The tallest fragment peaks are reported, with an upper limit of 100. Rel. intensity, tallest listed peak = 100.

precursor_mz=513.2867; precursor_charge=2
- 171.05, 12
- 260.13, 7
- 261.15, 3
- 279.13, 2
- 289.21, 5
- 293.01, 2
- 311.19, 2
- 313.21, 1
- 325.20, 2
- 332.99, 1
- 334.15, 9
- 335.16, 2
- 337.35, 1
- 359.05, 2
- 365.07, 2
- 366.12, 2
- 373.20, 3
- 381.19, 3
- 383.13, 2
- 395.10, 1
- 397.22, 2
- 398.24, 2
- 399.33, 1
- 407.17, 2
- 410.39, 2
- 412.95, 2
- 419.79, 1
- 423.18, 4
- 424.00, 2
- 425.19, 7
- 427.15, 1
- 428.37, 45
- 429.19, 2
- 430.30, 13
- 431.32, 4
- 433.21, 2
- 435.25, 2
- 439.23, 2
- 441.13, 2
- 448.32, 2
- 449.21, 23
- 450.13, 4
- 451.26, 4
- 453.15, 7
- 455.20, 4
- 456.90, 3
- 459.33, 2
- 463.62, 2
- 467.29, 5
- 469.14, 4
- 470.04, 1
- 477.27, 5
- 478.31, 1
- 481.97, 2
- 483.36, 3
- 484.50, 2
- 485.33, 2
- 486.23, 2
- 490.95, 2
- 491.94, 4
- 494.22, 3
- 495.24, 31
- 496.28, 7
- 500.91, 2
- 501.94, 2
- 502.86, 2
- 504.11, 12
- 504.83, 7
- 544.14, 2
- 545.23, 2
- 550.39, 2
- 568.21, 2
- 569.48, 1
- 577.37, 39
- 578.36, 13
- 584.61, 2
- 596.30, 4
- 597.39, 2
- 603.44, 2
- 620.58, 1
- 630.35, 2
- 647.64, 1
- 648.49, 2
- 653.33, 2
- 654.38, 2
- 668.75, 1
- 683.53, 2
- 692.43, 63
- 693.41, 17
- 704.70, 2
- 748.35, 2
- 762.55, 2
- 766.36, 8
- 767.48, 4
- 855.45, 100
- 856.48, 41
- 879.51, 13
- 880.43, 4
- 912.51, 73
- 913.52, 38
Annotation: [(260.13, "y2 +LK"), (373.20, "y3 +L"), (430.30, "y4 +G"), (577.37, "y5 +F"), (289.21, "y5^2"), (692.43, "y6 +D"), (855.45, "y7 +Y"), (428.37, "y7^2"), (912.51, "y8 +G"), (171.05, "b2 +LG"), (334.15, "b3 +Y"), (449.21, "b4 +D"), (596.30, "b5 +F"), (653.33, "b6 +G"), (766.36, "b7 +L"), (879.51, "b8 +L"), (748.35, "b7-18"), (504.11, "prec-18^2"), (450.13, "b4 isotope"), (578.36, "y5 isotope"), (597.39, "b5 isotope"), (693.41, "y6 isotope"), (767.48, "b7 isotope"), (856.48, "y7 isotope"), (880.43, "b8 isotope"), (913.52, "y8 isotope")]
Putative IDs:
  LGYDFGLLK [99%]
Mass error: -0.5 ppm
Cleavages seen: 8 of 8
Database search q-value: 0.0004
Observed mass: 1024.559 Da
Residues whose order the peaks leave open: none

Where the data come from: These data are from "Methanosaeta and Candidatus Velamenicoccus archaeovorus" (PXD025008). Sample conditions: run type: fraction series; organism: Methanosaeta and Candidatus Velamenicoccus archaeovorus (enrichment culture); material: cells; medium: methanogenic medium with limonene as carbon source; fraction: gel slice 01. Digestion enzyme: trypsin. For these measurements the instrument was LTQ Orbitrap Velos and fragmentation was done by CID. Fragment tolerance: 0.5 m/z.